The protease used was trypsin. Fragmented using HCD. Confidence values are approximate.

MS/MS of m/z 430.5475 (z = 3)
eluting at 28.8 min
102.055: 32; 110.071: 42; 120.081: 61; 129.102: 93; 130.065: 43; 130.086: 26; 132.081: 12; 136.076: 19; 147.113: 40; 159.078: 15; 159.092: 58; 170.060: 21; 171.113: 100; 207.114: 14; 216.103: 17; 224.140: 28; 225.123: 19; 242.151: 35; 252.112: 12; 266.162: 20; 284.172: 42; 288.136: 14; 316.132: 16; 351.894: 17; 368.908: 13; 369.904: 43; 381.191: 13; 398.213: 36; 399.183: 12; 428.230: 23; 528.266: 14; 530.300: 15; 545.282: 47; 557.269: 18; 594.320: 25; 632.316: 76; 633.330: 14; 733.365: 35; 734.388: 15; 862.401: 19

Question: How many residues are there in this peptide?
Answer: 10 amino acid residues.

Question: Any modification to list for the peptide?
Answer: Yes (acetylation on the N-terminus).

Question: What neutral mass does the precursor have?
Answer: Taking the proton mass 1.00728 off the m/z and then multiplying by 3 gives 1288.621 Da.

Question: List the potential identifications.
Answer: (+42.01)-AKWETSFNHK [very high, 99%]

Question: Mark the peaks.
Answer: 147.113 y_1, 284.172 y_2, 398.213 y_3, 545.282 y_4, 632.316 y_5, 733.365 y_6, 862.401 y_7, 242.151 b_2, 428.230 b_3, 557.269 b_4, 129.102 y_1-H2O, 130.086 y_1-NH3, 266.162 y_2-H2O, 381.191 y_3-NH3, 528.266 y_4-NH3, 224.140 b_2-H2O, 225.123 b_2-NH3, 252.112 NH internal, 288.136 WE-CO internal, 316.132 WE internal, 102.055 imm. E, 110.071 imm. H, 120.081 imm. F, 159.092 imm. W

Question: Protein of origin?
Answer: Plasma serine protease inhibitor (SERPINA5, P05154), residues 207 to 216.

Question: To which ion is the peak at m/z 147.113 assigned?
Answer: Peak at m/z 147.113, assigned y_1: the last residue (K), charge 1+.